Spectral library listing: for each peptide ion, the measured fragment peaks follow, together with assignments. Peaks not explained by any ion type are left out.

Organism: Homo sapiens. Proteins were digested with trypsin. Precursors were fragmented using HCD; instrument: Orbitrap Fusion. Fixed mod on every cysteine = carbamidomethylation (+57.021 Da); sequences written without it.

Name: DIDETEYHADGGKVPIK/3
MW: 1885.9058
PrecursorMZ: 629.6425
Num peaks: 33
110.071 2 H immonium
129.102 3 y_1-H2O
130.086 3 y_1-NH3
147.113 7 y_1
183.149 7 int PI-CO
201.123 100 a_2
211.144 4 int PI
217.082 2 int DE-CO
229.118 10 b_2
245.077 5 int DE
260.195 2 y_2
301.129 2 int YH
328.113 3 int DET-H2O
339.238 2 y_3-H2O
344.145 5 b_3
346.124 1 int DET
357.249 32 y_3
456.318 4 y_4
475.167 3 int DETE
511.291 8 y_10++
592.823 9 y_11++
657.347 5 y_12++
698.454 6 y_7
698.863 2 y_13-H2O++
707.870 9 y_13++
763.384 5 y_14-H2O++
772.392 9 y_14++
813.484 5 y_8
820.902 6 y_15-H2O++
829.904 39 y_15++
884.519 13 y_9
1021.579 9 y_10
1184.634 4 y_11
Conf.: 99%